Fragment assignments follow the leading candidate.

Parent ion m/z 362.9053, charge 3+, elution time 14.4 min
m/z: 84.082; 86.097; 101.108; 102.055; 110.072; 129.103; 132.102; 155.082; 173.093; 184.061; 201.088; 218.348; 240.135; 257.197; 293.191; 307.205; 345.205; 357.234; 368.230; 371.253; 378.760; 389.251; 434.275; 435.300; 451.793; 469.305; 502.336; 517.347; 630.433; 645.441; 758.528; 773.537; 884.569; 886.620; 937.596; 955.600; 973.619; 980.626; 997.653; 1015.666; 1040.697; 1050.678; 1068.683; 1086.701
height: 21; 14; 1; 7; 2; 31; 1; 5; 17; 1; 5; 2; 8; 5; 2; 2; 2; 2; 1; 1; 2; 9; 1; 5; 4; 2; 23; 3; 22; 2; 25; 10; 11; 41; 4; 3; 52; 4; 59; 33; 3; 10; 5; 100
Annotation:
84.08 → imm(K-NH3)
86.10 → imm(L/I)
101.11 → imm(K)
102.06 → imm(E)
132.10 → y1
173.09 → a2
201.09 → b2
257.20 → internal KK
293.19 → b5²⁺
307.21 → y5-NH3²⁺
357.23 → precursor-NH3³⁺
371.25 → y6-NH3²⁺
389.25 → y3
435.30 → y7-NH3²⁺
469.31 → b8-H2O²⁺
502.34 → y4
630.43 → y5
758.53 → y6
886.62 → y7
937.60 → b8-H2O
955.60 → b8
997.65 → y8-H2O
1015.67 → y8
1086.70 → precursor
Match: AEKKKLRTI
Assignment confidence: 0.99
Chemical formula: C48H91N15O13
Monoisotopic mass: 1085.6921 Da
Cleavages seen: 7 of 8
Measured neutral mass: 1085.694 Da
Order not fixed by the main ion series: R7-T8

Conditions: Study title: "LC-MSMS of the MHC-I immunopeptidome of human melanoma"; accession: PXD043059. Species of origin: Homo sapiens. Recorded for this sample: extract: MHC class I immunoprecipitated peptides. The peptides were analyzed without enzymatic digestion. MS instrument: orbitrap.